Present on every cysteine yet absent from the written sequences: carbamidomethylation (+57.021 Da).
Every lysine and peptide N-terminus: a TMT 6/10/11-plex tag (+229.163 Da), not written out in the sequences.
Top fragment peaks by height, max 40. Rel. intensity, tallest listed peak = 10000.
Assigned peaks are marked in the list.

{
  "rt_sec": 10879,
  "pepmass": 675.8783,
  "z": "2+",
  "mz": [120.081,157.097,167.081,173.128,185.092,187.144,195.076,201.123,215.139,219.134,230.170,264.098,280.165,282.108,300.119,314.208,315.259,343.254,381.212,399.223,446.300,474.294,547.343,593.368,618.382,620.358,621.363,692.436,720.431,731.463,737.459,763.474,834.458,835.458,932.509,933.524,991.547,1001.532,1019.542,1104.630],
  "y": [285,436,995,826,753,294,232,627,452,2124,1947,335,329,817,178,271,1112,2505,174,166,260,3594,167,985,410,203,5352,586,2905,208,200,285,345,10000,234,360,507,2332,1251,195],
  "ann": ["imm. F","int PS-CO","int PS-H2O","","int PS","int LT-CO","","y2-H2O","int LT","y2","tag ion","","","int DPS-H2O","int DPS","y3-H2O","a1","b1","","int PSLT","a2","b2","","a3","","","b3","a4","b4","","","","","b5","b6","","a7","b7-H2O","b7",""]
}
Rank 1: IMFVDPSLTV
Probability correct: 99%
Modifications: only the fixed ones; Molecular formula: C60[13C]4H104N11[15N]O17S; Monoisotopic mass: 1349.7468 Da; Precursor mass error: -3.5 ppm; Intensity explained: 91%; Backbone bonds with an ion: 8 of 9; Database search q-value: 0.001; Cleavage: one end was not made by the enzyme; Order taken from the database: T9-V10

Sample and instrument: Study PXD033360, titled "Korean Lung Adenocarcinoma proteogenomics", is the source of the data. The sample is from Homo sapiens. Cryo-pulverized tissue lysed in 8 M urea, reduced, alkylated, LysC/trypsin digested, TMT 10-plex labelled, high-pH reversed-phase fractionated (24 fractions), nanoLC C18 50 cm, 180 min gradient, Q Exactive DDA HCD. Conditions of this sample: material: lung tissue; clinical group: never-smoker lung adenocarcinoma without EGFR or ALK alteration; extract: tryptic peptides, high-pH reversed-phase fraction, global proteome; fraction: 18. Protease: trypsin. Which instrument and fragmentation? Q Exactive and HCD.